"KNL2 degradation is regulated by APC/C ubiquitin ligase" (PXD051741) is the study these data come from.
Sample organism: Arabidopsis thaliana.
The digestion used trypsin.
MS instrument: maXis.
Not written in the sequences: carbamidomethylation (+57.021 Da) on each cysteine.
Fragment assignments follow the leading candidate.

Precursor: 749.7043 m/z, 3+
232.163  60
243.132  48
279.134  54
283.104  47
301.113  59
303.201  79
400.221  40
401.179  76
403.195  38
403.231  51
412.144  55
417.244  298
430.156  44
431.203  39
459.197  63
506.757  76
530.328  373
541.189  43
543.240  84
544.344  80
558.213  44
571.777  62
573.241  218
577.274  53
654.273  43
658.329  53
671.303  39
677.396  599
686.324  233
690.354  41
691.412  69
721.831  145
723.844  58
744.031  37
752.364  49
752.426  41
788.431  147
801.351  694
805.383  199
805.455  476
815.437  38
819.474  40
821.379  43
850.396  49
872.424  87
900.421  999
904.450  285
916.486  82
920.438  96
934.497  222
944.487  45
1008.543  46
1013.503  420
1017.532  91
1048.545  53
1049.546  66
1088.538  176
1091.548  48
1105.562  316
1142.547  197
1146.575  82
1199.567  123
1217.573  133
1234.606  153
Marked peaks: no assignments
Ranked matches: unassigned